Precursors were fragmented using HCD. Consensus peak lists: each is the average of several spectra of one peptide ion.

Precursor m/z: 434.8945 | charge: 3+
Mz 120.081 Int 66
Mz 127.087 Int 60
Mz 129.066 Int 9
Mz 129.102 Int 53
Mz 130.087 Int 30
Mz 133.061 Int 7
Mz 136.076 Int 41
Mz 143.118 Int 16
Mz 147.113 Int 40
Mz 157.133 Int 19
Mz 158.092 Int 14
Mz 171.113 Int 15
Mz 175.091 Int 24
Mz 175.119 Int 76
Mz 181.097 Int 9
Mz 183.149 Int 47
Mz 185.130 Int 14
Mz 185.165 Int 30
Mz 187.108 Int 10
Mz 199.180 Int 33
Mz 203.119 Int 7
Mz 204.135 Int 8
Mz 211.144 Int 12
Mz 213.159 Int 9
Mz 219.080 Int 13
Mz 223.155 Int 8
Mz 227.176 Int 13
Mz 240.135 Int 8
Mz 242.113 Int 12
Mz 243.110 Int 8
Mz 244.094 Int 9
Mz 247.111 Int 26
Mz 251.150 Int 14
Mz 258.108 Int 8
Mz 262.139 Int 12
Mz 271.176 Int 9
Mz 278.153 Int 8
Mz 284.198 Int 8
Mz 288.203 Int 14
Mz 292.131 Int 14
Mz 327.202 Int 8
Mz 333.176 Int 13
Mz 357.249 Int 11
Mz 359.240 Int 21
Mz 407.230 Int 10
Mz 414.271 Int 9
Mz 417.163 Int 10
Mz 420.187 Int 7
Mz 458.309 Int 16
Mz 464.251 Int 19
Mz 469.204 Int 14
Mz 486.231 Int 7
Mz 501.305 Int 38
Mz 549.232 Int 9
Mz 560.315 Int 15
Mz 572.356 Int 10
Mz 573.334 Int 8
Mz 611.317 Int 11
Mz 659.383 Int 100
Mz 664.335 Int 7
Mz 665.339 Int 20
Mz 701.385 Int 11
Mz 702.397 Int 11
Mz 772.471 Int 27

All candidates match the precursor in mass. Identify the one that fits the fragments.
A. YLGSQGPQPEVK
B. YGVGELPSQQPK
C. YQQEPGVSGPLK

Answer: C

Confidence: 99%
Peak annotations: 147.113: y1, 357.249: y3, 414.271: y4, 501.305: y5, 251.150: y5++, 292.131: b2, 420.187: b3, 549.232: b4, 129.102: y1-H2O, 130.087: y1-NH3, 136.076: imm. Y